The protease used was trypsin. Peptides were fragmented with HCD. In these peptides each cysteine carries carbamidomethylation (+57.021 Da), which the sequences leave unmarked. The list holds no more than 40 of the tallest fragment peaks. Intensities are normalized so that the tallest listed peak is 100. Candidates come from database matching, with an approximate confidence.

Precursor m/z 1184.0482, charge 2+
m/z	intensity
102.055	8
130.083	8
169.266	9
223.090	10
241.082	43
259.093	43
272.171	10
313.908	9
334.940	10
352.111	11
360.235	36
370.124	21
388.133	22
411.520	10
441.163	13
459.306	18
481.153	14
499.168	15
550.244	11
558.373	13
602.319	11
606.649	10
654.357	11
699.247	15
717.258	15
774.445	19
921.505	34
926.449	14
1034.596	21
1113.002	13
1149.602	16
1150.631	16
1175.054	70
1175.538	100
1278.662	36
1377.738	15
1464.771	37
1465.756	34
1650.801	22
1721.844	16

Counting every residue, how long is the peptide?
Length: 21 residues.

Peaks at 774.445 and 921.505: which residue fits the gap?
The gap equals 147.060 and corresponds to phenylalanine (F), which has a residue mass of 147.068.

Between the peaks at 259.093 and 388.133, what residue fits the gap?
The two peaks differ by 129.040; this matches glutamate (E), residue mass 129.043.

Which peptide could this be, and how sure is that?
EEEEEAGESVEDIFSEVVGRK
Chance of being right: 99%

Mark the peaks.
360.235 -> y3 +GRK | 459.306 -> y4 +V | 558.373 -> y5 +V | 774.445 -> y7 +SE | 921.505 -> y8 +F | 1034.596 -> y9 +I | 1278.662 -> y11 +ED | 1377.738 -> y12 +V | 1464.771 -> y13 +S | 1721.844 -> y16 +AGE | 259.093 -> b2 +EE | 388.133 -> b3 +E | 717.258 -> b6 +EEA | 241.082 -> b2-H2O | 370.124 -> b3-H2O | 499.168 -> b4-H2O | 699.247 -> b6-H2O | 102.055 -> a1 | 1175.054 -> precursor-H2O^2 | 1175.538 -> precursor-NH3^2